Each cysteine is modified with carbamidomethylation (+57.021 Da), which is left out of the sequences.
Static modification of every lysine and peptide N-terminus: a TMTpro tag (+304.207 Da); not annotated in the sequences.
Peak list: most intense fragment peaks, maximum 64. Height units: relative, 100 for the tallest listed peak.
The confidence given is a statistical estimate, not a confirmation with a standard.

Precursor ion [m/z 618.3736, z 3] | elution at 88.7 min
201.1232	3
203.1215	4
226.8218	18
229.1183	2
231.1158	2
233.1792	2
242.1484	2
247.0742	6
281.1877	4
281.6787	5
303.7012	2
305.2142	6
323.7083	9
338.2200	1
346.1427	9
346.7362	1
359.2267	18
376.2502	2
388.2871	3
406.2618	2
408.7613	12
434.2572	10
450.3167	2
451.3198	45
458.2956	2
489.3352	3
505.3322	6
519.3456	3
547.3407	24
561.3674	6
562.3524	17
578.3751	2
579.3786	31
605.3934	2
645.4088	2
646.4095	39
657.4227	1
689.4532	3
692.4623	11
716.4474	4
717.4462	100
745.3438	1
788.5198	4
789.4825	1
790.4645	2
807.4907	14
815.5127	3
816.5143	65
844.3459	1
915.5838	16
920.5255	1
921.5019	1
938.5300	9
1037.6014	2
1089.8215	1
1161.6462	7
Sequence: EIVAVVMDLQK (secure)
Modifications: only the fixed ones
Molecular formula: C71[13C]14H147N15[15N]4O23S
Share of listed intensity explained: 82%
Bonds covered: 10 of 10
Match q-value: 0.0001
From protein: General secretory pathway protein K (Bd1587, Q6MMN9)
Residues: 333-343
Organism: Bdellovibrio bacteriovorus
Order not shown by the fragments: none
Matched peaks:
451.32  y1
579.38  y2
692.46  y3
346.74  y3^2
807.49  y4
938.53  y5
1037.60  y6
434.26  b1
547.34  b2
646.41  b3
717.45  b4
816.51  b5
915.58  b6
1161.65  b8
561.37  y2-H2O
562.35  y2-NH3
281.68  y2-NH3^2
338.22  y3-NH3^2
789.48  y4-H2O
790.46  y4-NH3
920.53  y5-H2O
921.50  y5-NH3
406.26  a1
519.35  a2
689.45  a4
788.52  a5
201.12  int DL-CO
203.12  int VM-CO
229.12  int DL
231.12  int VM
242.15  int LQ
247.07  int MD
346.14  int VMD
305.21  intact tag

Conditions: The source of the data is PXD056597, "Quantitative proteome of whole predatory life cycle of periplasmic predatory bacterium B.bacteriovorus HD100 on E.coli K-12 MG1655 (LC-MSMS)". The sample comes from Bdellovibrio bacteriovorus HD100. Sample details: strain: HD100 and K-12 MG1655; material: cell pellet; genotype: wild type; medium: Ca/HEPES buffer. The proteins underwent trypsin digestion. Mass spectrometer used: Orbitrap Fusion Lumos.